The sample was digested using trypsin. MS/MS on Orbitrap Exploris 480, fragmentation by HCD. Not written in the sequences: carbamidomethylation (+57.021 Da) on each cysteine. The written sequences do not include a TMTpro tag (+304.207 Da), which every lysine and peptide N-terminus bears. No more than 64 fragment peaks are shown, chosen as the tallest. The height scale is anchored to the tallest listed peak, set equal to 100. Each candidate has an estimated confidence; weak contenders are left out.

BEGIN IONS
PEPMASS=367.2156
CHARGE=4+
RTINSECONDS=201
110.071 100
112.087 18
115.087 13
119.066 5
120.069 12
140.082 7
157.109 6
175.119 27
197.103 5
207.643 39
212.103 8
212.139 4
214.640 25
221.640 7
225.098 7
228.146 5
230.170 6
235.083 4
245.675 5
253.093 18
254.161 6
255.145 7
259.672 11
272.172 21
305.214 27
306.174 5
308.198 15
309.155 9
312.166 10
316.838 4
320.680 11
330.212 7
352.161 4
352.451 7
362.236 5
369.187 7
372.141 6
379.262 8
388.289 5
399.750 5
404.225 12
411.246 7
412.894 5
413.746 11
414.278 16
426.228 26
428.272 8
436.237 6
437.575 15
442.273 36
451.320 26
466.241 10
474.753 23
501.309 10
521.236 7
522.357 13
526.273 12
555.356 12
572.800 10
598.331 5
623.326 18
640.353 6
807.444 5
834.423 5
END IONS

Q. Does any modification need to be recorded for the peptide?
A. No modifications to list.

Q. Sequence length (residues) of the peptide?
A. It contains 10 residues.

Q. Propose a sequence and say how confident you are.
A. GRPPNPDRPR
Probability correct: 90%

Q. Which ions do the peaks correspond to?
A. 175.119 = y1 +R; 272.172 = y2 +P; 428.272 = y3 +R; 214.640 = y3++; 640.353 = y5 +PD; 320.680 = y5++; 426.228 = y7++ +PN; 474.753 = y8++ +P; 316.838 = y8+++; 362.236 = b1 +G; 259.672 = b2++ +R; 308.198 = b3++ +P; 413.746 = b5++ +PN; 157.109 = y1-H2O; 254.161 = y2-H2O; 255.145 = y2-NH3; 411.246 = y3-NH3; 526.273 = y4-NH3; 623.326 = y5-NH3; 312.166 = y5-NH3++; 369.187 = y6-NH3++; 834.423 = y7-NH3; 466.241 = y8-NH3++; 501.309 = b2-NH3; 309.155 = int PPN; 521.236 = int PPNPD; 112.087 = imm(R-NH3); 305.214 = cleaved tag